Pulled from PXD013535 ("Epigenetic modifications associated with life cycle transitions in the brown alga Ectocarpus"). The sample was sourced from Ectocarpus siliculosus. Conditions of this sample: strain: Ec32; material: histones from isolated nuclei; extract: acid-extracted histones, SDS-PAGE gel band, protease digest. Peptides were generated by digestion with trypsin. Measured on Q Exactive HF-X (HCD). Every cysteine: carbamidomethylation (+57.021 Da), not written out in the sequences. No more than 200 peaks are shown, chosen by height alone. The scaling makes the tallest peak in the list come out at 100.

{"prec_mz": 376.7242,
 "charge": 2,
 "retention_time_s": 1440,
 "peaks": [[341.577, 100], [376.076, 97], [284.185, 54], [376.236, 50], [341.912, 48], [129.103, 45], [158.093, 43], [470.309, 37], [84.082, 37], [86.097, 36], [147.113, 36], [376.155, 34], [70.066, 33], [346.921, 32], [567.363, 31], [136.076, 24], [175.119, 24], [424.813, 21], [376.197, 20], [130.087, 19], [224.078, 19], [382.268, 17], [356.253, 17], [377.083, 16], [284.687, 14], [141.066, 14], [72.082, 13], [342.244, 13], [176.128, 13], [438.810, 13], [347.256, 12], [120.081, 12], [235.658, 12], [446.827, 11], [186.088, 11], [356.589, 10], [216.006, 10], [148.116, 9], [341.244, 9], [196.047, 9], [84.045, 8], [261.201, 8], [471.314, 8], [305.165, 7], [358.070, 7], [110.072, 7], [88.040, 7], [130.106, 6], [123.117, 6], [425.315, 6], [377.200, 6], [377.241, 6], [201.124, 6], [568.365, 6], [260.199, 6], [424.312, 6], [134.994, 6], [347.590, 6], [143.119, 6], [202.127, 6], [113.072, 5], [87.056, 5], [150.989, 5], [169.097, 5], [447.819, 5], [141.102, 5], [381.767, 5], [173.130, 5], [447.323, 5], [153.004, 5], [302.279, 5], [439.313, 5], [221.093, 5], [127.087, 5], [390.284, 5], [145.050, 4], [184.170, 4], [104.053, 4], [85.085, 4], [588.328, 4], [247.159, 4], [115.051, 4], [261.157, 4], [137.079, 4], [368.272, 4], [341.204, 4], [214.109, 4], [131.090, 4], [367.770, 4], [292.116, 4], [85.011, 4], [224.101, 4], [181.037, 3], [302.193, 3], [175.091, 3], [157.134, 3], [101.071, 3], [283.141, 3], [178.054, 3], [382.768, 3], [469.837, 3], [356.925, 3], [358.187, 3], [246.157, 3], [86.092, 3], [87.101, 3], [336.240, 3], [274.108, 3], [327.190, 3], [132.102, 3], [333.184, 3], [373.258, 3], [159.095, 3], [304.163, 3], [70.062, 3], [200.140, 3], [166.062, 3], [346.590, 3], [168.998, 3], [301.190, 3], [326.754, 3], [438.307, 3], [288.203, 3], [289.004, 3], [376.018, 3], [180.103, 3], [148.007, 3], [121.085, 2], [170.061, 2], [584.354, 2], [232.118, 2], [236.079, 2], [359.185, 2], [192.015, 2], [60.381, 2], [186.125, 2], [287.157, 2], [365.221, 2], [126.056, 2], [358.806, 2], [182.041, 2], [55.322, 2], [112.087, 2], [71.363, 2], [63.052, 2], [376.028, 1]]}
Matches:
  NAPPVVR, probability 70%
Measured neutral mass: 751.434 Da
Annotated peaks: 70.07: Imm-P | 72.08: Imm-V | 87.06: a1 | 112.09: Imm-R-NH3 | 158.09: a2 | 159.10: a2 iso1 | 175.12: y1 | 186.09: b2 | 235.66: y4++ | 283.14: b3 | 284.19: y5++ | 284.69: y5++ iso1 | 365.22: APPV internal | 373.26: y3 | 470.31: y4 | 471.31: y4 iso1 | 567.36: y5 | 568.37: y5 iso1